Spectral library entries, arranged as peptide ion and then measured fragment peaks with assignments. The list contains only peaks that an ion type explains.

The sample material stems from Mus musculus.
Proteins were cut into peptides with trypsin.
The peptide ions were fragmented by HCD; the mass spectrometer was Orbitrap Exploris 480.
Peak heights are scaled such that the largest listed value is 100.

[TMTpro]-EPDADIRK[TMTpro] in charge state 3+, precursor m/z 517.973
112.0875 11 Imm-R-NH3
305.2144 30 tag ion
360.7570 100 y3(2+)
399.1518 14 internal PDAD
406.2625 15 a1
434.2578 61 b1
451.3207 58 y1
453.7897 12 y5(2+)
559.8304 10 y7(2+)
590.3962 11 y2-NH3
646.3397 23 b3
720.5077 8 y3
832.4039 34 b5
1118.6516 8 y7
Confidence: probable, 85%

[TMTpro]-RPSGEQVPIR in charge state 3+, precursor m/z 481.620
101.0715 8 Imm-Q
102.0555 8 Imm-E
112.0875 24 Imm-R-NH3
157.1087 8 y1-H2O
158.0928 21 y1-NH3
175.1194 100 y1
183.1496 31 internal PI-CO
211.1445 16 internal PI
231.1619 7 b1(2+)
271.1768 12 y2-NH3
368.2299 45 y3-NH3
371.1565 9 internal PSGE
385.2564 43 y3
416.2366 19 b5(2+)
484.3254 13 y4
491.7706 8 y9(2+)
499.2159 12 internal PSGEQ
529.8011 26 b7(2+)
595.3570 8 y5-NH3
598.2849 10 internal PSGEQV
612.3842 23 y5
685.3984 10 b4-NH3
798.4495 14 y7
814.4413 7 b5-NH3
885.4821 17 y8
959.5267 13 b6
964.5236 8 y9-H2O
982.5345 100 y9
Confidence: confident, 99%

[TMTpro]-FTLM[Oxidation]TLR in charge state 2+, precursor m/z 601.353
112.0874 13 Imm-R-NH3
120.0813 36 Imm-F
158.0927 21 y1-NH3
175.1193 100 y1
271.1769 13 y2-NH3
288.2033 32 y2
305.2145 97 tag ion
389.2513 14 y3
424.2882 18 a1
452.2837 48 b1
553.3323 26 b2
569.3528 40 parent-CH4SO(2+)
638.4214 12 a3
666.4167 22 b3
749.4531 10 b4-CH4SO
Confidence: confident, 98%